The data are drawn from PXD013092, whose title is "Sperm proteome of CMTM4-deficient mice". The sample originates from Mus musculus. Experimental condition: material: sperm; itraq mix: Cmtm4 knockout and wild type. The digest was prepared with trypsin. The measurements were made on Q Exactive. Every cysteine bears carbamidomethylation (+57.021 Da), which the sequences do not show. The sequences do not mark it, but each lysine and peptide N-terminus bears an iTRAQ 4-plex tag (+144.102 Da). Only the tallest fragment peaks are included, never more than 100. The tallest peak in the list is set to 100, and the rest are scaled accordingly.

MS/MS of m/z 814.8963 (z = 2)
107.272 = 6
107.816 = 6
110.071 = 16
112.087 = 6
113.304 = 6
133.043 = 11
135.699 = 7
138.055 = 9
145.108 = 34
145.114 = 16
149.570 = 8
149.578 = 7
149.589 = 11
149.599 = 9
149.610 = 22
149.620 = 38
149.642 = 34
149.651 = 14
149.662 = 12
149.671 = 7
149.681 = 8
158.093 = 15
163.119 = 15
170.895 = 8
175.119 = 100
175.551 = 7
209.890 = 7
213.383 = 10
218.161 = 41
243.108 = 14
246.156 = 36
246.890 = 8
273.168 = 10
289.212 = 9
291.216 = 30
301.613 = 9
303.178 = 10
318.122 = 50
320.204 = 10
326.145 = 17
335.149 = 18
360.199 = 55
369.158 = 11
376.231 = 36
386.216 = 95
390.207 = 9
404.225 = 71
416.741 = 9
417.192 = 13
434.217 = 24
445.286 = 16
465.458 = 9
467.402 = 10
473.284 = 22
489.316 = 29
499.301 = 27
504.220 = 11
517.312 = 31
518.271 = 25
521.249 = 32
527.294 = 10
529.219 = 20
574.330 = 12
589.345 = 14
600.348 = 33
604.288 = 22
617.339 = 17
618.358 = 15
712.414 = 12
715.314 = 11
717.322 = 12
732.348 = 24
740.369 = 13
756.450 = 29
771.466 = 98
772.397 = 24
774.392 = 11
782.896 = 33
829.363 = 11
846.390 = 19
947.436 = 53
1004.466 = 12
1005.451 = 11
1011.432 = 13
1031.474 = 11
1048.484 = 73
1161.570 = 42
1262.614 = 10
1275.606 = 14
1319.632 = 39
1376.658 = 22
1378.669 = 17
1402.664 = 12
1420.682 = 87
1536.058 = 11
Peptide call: TGTLTTNQM[+15.9949]SVCR
Probability: 99%
Other contenders: nothing close
Modified residues: oxidation on M9 | Monoisotopic mass: 1627.7780 Da | Explained intensity: 51% | Backbone bonds with an ion: 9 of 12 | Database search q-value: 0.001 | Observed mass: 1627.778 Da | Order not fixed by the main ion series: T6-M9
Fragment assignments:
mz,ion
175.119,y1
335.149,y2
434.217,y3
521.249,y4
1011.432,y8
246.156,b1
303.178,b2
404.225,b3
517.312,b4
618.358,b5
158.093,y1-NH3
318.122,y2-NH3
417.192,y3-NH3
504.220,y4-NH3
604.288,y5-CH4SO
732.348,y6-CH4SO
846.390,y7-CH4SO
947.436,y8-CH4SO
1048.484,y9-CH4SO
1161.570,y10-CH4SO
1262.614,y11-CH4SO
1319.632,y12-CH4SO
386.216,b3-H2O
499.301,b4-H2O
600.348,b5-H2O
218.161,a1
376.231,a3
489.316,a4
782.896,p-CH4SO 2+
112.087,R-NH3 immonium
133.043,C(cam) immonium
145.108,cleaved tag